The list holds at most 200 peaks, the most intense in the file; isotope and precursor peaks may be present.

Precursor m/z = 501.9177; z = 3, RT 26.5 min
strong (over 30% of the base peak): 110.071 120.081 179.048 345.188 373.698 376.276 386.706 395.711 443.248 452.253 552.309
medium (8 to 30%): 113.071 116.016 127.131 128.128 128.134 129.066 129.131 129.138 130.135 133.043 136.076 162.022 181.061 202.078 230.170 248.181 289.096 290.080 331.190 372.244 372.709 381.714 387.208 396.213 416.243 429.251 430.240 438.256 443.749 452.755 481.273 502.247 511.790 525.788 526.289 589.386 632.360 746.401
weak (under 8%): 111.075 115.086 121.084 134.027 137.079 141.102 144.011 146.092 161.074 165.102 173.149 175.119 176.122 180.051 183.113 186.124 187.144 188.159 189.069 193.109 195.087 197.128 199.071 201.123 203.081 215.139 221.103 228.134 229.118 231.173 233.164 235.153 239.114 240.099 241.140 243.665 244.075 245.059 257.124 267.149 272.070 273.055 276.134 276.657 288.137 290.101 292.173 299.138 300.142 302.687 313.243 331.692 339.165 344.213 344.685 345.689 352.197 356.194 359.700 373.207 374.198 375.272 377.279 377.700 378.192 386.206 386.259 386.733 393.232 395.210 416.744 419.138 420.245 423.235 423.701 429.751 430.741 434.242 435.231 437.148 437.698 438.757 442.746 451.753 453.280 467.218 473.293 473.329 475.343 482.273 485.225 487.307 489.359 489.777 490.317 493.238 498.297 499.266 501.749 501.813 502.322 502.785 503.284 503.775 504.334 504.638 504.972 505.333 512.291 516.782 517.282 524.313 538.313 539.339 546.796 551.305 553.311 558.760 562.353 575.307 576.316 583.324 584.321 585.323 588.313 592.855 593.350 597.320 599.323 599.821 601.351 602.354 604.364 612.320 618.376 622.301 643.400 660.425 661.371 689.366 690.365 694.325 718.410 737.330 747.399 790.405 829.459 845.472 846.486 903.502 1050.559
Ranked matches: {"[+229.1629]-NHAHTLFFQC[+57.0215]": "99%"}
Formula: C65[13C]4H99N18[15N]O17S
Monoisotopic mass: 1502.7292 Da
Precursor error: +1.4 ppm
Order not fixed by the main ion series: none
Ion assignments:
110.071: imm H
111.075: imm H 13C
120.081: imm F
121.084: imm F 13C
127.131: reporter ion
128.128: reporter ion
128.134: reporter ion
129.131: reporter ion
129.138: reporter ion
130.135: reporter ion
133.043: imm C(cam)
179.048: y1
180.051: y1 13C
187.144: internal-TL-CO
197.128: internal-TL-H2O
215.139: internal-TL
221.103: internal-HT-H2O
230.170: whole tag
231.173: whole tag 13C
239.114: internal-HT
241.140: b2(2+)
276.134: internal-FQ
276.657: b3(2+)
289.096: y2-H2O
290.080: y2-NH3
290.101: y2-H2O 13C
344.213: b1
345.188: b4(2+)
345.689: b4(2+) 13C
352.197: internal-HTL
386.706: b5-H2O(2+)
387.208: b5-H2O(2+) 13C
395.711: b5(2+)
396.213: b5(2+) 13C
423.235: internal-AHTL
437.148: y3-NH3
443.248: b6-H2O(2+)
443.749: b6-H2O(2+) 13C
452.253: b6(2+)
452.755: b6(2+) 13C
453.280: a2
481.273: b2
482.273: b2 13C
499.266: internal-HTLF
516.782: b7-H2O(2+)
517.282: b7-H2O(2+) 13C
524.313: a3
525.788: b7(2+)
526.289: b7(2+) 13C
552.309: b3
553.311: b3 13C
599.323: b8(2+)
599.821: b8(2+) 13C
661.371: a4
689.366: b4
690.365: b4 13C
903.502: b6
1050.559: b7

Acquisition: This sample is of Chryseobacterium sp. P567 origin. Experimental condition: strain: WX1; material: cells; time: 24 h; medium: doxycycline degradation medium. Digested with trypsin. Mass spectrometer: Orbitrap Exploris 480. Fragmentation method: HCD.